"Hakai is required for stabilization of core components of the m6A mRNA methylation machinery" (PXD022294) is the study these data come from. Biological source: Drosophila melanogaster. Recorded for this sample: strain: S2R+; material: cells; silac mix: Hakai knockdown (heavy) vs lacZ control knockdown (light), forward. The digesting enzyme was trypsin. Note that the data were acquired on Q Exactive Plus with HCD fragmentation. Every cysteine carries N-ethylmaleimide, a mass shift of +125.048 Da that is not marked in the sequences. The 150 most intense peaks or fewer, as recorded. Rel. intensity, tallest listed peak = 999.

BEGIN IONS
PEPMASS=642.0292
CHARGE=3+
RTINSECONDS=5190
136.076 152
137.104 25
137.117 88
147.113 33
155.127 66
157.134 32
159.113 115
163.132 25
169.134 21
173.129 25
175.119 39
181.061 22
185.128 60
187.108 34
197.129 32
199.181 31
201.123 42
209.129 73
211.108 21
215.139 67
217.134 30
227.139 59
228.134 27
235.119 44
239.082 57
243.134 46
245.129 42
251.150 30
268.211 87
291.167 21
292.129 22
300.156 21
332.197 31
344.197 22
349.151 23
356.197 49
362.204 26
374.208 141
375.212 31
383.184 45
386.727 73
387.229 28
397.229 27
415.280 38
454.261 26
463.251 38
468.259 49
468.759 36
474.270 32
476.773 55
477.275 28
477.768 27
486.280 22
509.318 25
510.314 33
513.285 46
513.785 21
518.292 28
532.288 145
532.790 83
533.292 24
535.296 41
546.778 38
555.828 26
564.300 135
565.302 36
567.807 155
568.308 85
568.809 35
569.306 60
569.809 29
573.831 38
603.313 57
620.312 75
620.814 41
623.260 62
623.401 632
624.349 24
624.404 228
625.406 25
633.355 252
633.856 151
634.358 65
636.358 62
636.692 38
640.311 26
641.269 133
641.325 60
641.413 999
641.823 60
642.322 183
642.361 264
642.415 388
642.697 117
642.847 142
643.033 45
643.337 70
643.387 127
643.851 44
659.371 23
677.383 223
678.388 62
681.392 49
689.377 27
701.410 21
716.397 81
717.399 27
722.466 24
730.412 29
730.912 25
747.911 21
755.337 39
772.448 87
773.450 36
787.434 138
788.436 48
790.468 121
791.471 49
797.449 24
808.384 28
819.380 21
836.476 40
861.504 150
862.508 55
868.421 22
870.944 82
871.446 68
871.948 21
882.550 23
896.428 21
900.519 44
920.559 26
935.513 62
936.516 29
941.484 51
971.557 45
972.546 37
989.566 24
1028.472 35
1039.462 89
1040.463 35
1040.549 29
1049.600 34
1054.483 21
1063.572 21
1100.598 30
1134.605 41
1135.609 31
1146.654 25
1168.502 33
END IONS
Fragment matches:
mz,ion
147.11,y1 +K
291.17,y3 +GS
362.20,y4 +A
463.25,y5 +T
564.30,y6 +T
677.38,y7 +L
790.47,y8 +I
861.50,y9 +A
989.57,y10 +Q
251.15,b2 +IH
701.41,b6
772.45,b7 +A
386.73,b7^2+
935.51,b8 +Y
468.26,b8^2+
1063.57,b9 +Q
532.29,b9^2+
1134.61,b10 +A
567.81,b10^2+
624.35,b11^2+ +I
344.20,y4-18
659.37,y7-18
971.56,y10-18
972.55,y10-17
486.28,y10-18^2+
636.36,precursor-17^3+
136.08,imm Y
387.23,b7^2+ isotope
468.76,b8^2+ isotope
532.79,b9^2+ isotope
533.29,b9^2+ 2nd isotope
565.30,y6 isotope
568.31,b10^2+ isotope
568.81,b10^2+ 2nd isotope
636.69,precursor-17^3+ isotope
678.39,y7 isotope
773.45,b7 isotope
791.47,y8 isotope
862.51,y9 isotope
936.52,b8 isotope
1135.61,b10 isotope
Proposed sequence: IHVHTLAYQAILTTAGSK (confidence 0.99)
Formula: C87H142N24O25 | Precursor mass error: +4.1 ppm | Cleavages seen: 12 of 17 | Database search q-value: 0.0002 | Precursor neutral mass: 1923.066 Da | Order taken from the database: I1-H2, V3-L6, G16-S17